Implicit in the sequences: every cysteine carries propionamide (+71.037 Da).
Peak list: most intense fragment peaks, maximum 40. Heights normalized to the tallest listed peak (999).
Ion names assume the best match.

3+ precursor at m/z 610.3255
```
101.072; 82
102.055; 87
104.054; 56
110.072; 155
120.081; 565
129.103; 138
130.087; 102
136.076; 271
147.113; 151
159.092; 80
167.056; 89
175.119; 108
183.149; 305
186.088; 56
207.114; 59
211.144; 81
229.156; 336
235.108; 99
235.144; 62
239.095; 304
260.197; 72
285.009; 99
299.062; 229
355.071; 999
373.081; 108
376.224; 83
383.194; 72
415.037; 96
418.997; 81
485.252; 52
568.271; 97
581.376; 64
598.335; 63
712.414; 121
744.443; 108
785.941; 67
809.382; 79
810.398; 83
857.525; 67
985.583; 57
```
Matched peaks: 120.081 F immonium; 183.149 a2; 136.076 Y immonium; 110.072 H immonium; 147.113 y1; 129.103 y1-H2O; 744.443 y6; 130.087 y1-NH3; 568.271 b6; 102.055 E immonium; 101.072 Q immonium; 211.144 b2; 260.197 y2; 383.194 b4; 857.525 y7; 581.376 y5; 985.583 y8; 485.252 int. LYHA
Suggested sequence: PLGDGQFEQLYHALLK
Probability: 99%
Molecular formula: C85H129N21O24 | Monoisotopic mass: 1827.9519 Da | Mass error: +1.5 ppm | Matched intensity: 43% | Bonds covered: 9 of 15 | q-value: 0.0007 | Measured neutral mass: 1827.955 Da | Residues whose order the peaks leave open: P1-L2, G3-D4, G5-Q6, F7-E8, H12-L14

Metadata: Proteolysis: trypsin. Measurements were performed with Q Exactive as the instrument.